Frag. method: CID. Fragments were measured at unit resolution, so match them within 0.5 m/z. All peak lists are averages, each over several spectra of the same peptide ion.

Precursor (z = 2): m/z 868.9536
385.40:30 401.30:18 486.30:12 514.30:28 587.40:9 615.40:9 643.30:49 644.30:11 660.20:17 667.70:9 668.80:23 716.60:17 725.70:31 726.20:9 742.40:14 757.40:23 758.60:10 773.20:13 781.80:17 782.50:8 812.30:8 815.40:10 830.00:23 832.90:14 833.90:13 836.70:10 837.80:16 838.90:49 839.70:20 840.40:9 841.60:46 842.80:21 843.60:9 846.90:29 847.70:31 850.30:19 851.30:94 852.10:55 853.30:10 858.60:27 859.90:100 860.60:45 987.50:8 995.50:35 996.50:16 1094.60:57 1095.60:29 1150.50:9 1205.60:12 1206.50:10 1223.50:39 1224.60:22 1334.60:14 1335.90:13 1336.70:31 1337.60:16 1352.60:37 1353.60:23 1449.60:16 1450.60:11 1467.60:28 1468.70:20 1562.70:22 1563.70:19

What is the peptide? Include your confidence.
{"LGNPQPPM[Oxidation]NEELLLR": 0.99}

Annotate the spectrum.
401.30 (y3) | 514.30 (y4) | 643.30 (y5) | 812.30 (y14++) | 851.30 (b8) | 1094.60 (b10) | 1223.50 (b11) | 1336.70 (b12) | 1449.60 (b13) | 1562.70 (b14) | 1205.60 (b11-H2O) | 859.90 (parent-H2O++) | 644.30 (y5 isotope) | 1095.60 (b10 isotope) | 1224.60 (b11 isotope) | 1337.60 (b12 isotope) | 1450.60 (b13 isotope) | 1563.70 (b14 isotope)

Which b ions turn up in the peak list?
b8, b10, b11, b12, b13 and b14.

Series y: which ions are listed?
y3, y4, y5 and y14.